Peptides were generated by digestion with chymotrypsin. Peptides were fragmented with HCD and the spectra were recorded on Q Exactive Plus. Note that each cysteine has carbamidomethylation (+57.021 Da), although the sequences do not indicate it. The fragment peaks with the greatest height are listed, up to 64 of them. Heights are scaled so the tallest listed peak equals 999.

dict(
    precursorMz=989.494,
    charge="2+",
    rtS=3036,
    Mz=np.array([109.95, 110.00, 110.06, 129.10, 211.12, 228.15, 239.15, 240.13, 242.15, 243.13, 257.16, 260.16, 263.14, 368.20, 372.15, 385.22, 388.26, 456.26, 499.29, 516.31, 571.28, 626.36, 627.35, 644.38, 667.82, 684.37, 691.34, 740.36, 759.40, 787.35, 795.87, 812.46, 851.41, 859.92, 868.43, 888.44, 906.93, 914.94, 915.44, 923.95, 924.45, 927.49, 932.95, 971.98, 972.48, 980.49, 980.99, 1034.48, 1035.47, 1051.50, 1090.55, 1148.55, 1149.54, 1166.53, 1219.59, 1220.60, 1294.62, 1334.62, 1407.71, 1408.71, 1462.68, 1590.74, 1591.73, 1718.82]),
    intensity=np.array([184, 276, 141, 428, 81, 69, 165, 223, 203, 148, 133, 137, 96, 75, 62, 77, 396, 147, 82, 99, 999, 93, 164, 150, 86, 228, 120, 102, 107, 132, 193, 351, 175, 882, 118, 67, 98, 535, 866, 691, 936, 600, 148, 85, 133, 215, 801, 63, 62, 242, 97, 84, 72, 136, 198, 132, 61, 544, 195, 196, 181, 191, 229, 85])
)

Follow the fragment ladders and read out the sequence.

The precursor has m/z 989.494 and charge 2+, which gives a neutral mass of 1976.973 Da.

The y series is read from the C-terminus and starts from water plus a proton (19.018):
y2 260.16: +241.14 = possibly L/I + Q (order not shown)
y3 388.26: +128.10 = K
y4 516.31: +128.05 = Q
y5 644.38: +128.07 = Q
y6 759.40: +115.02 = D
y7 888.44: +129.04 = E
y8 1051.50: +163.06 = Y
y9 1166.53: +115.03 = D
y10 1294.62: +128.09 = K
y11 1407.71: +113.09 = L/I
From the last y ion to the whole peptide (MH+): 570.27 = residues left unassigned

b ladder, starting at 1.007 for a proton, read from the N-terminus:
b2 228.15: +227.14 = possibly A + R, or L/I + N, or Q + V (order not shown)
b4 456.26: +228.11 = possibly D + L/I, or E + V, or M + P (order not shown)
b5 571.28: +115.02 = D
b6 684.37: +113.09 = L/I
b7 812.46: +128.09 = K
b8 927.49: +115.03 = D
b9 1090.55: +163.06 = Y
b10 1219.59: +129.04 = E
b11 1334.62: +115.03 = D
b12 1462.68: +128.06 = Q
b13 1590.74: +128.06 = Q
b14 1718.82: +128.08 = K
Final b -> MH+ less water: 241.15 = possibly L/I + Q (order not shown)

Reading, N- to C-terminus: <gap 227.14><gap 228.11>DLKDYEDQQK<gap 241.14> (unresolved stretches are given as masses). L stands for leucine or isoleucine, which have the same mass.

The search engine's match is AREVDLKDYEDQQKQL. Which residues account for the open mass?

The gap of 227.14 is AR, calculated 227.138.
The gap of 228.11 is EV, calculated 228.111.
The gap of 241.14 is QL, calculated 241.143.
Total: 1976.980 Da calculated, 1976.973 Da from the precursor.

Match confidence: very strong, 99%
Annotated peaks:
571.28,b5
924.45,b15^2 13C
859.92,b14^2
915.44,b15-NH3^2
980.99,prec-NH3^2
923.95,b15^2
927.49,b8
1334.62,b11
914.94,b15-H2O^2
388.26,y3
812.46,b7
1051.50,y8
1591.73,b13 13C
684.37,b6
980.49,prec-H2O^2
242.15,y2-H2O
1219.59,b10
1408.71,y11 13C
1407.71,y11
795.87,b13^2
1590.74,b13
1462.68,b12
851.41,b14-NH3^2
627.35,y5-NH3
644.38,y5
243.13,y2-NH3
456.26,b4
260.16,y2
1166.53,y9
257.16,int. QK
787.35,b13-NH3^2
759.40,y6
516.31,y4
1090.55,b9
667.82,b11^2
1718.82,b14
499.29,y4-NH3
211.12,b2-NH3
385.22,int. REV
228.15,b2
888.44,y7
1034.48,y8-NH3
372.15,int. DQQ
1294.62,y10